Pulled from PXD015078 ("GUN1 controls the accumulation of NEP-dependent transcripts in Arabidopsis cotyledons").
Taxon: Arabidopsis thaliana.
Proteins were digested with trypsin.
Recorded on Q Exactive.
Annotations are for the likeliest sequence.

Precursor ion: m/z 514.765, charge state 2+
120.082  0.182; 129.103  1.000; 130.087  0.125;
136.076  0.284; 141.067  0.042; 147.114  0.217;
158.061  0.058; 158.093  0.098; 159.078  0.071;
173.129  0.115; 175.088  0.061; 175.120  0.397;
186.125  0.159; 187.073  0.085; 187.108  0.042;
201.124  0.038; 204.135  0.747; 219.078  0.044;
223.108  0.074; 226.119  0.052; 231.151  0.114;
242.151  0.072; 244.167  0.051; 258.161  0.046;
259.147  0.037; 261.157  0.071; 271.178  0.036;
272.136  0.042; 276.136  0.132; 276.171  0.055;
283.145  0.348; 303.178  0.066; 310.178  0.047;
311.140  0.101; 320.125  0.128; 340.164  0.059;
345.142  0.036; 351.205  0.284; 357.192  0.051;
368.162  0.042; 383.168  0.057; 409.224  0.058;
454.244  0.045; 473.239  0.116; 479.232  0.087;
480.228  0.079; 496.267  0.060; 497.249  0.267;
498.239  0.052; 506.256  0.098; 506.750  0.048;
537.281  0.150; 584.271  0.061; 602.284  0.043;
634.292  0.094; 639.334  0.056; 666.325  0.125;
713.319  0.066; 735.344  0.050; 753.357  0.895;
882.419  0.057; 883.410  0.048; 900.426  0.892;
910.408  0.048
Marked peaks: 175.120 = y1 +R, 409.224 = y3 +YA, 537.281 = y4 +Q, 666.325 = y5 +E, 753.357 = y6 +S, 900.426 = y7 +F, 276.171 = b2 +KF, 158.093 = y1-NH3, 735.344 = y6-H2O, 882.419 = y7-H2O, 258.161 = b2-H2O, 259.147 = b2-NH3, 506.256 = precursor-NH3++, 345.142 = internal-SEQ, 120.082 = immonium F, 136.076 = immonium Y
Top hit: KFSEQYAR (confident, 99%)
Molecular formula: C46H69N13O14
Backbone bonds with an ion: 6 of 7
Observed mass: 1027.515 Da